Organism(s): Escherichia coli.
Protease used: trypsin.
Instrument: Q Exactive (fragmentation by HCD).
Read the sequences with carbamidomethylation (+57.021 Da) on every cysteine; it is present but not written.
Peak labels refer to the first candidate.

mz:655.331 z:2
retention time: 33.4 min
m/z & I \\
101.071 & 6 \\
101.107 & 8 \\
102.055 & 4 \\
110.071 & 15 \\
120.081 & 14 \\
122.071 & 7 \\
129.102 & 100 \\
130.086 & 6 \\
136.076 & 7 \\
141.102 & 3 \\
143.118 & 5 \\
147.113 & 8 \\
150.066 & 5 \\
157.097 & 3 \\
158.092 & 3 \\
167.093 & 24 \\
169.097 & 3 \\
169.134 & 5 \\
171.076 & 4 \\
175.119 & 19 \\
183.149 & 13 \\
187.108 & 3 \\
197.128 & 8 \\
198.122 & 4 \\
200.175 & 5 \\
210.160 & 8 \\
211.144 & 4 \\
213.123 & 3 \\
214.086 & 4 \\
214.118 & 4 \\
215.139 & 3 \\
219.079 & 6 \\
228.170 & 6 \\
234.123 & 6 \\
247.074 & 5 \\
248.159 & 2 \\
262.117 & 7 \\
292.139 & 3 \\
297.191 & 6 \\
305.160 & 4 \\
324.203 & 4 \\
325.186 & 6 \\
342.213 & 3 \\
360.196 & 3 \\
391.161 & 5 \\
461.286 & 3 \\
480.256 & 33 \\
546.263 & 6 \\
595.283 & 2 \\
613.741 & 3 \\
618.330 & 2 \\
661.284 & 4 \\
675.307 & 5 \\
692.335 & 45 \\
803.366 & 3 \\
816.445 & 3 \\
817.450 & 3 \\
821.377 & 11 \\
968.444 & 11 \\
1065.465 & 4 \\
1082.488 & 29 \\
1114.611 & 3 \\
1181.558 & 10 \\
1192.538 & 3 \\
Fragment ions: y1 = 175.12, y4 = 480.26, y5 = 595.28, y6 = 692.34, y7 = 821.38, y8 = 968.44, y9 = 1082.49, y10 = 1181.56, b2 = 228.17, b3 = 342.21, b5 = 618.33, y1-NH3 = 158.09, y2-NH3 = 305.16, y6-NH3 = 675.31, y7-H2O = 803.37, y9-NH3 = 1065.47, b2-H2O = 210.16, b2-NH3 = 211.14, b3-H2O = 324.20, b3-NH3 = 325.19, a1 = 101.11, a2 = 200.18, int VN = 214.12, int NF-CO = 234.12, int NF = 262.12, int NFE = 391.16, imm. E = 102.06, imm. F = 120.08
Hits: {"KVNFEPDSAFR": 0.99}
Bond coverage: 8 of 10
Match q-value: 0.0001
From protein: Ribonuclease R (rnr, P21499)
Position in protein: 760-770
Protein's organism: Escherichia coli